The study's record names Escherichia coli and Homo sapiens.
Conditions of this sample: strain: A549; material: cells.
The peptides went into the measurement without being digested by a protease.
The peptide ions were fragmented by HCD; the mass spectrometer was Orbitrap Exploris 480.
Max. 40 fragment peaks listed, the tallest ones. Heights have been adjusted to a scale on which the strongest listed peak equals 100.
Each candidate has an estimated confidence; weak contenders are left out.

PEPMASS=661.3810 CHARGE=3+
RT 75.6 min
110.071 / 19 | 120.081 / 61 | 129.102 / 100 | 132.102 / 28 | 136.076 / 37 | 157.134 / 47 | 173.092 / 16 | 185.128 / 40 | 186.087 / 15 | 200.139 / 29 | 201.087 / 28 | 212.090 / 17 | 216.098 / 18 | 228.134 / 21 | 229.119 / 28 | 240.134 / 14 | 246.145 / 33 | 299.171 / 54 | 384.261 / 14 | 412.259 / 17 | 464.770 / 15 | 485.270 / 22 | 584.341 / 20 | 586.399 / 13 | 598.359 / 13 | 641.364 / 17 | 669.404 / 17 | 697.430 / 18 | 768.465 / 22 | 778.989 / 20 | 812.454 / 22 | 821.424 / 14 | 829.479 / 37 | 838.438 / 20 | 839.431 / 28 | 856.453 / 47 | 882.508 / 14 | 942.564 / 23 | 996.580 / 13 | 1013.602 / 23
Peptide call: LANLTQSQIALNEKLVNL
P(correct): 99%
Modified residues: none | Monoisotopic mass: 1981.1208 Da | Error: +0.2 ppm | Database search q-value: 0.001 | Species: Homo sapiens | Neutral mass: 1981.121 Da | Residues the ladder does not order: L1-A2, T5-Q6, S7-Q8, N12-E13, K14-V16
Ion assignments:
* 132.102 = y1
* 246.145 = y2
* 586.399 = y5
* 829.479 = y7
* 942.564 = y8
* 1013.602 = y9
* 185.128 = b2
* 299.171 = b3
* 412.259 = b4
* 641.364 = b6
* 856.453 = b8
* 228.134 = y2-H2O
* 229.119 = y2-NH3
* 697.430 = y6-H2O
* 812.454 = y7-NH3
* 996.580 = y9-NH3
* 838.438 = b8-H2O
* 839.431 = b8-NH3
* 157.134 = a2
* 384.261 = a4
* 186.087 = int(AN)
* 216.098 = int(QS)
* 485.270 = int(LNEK)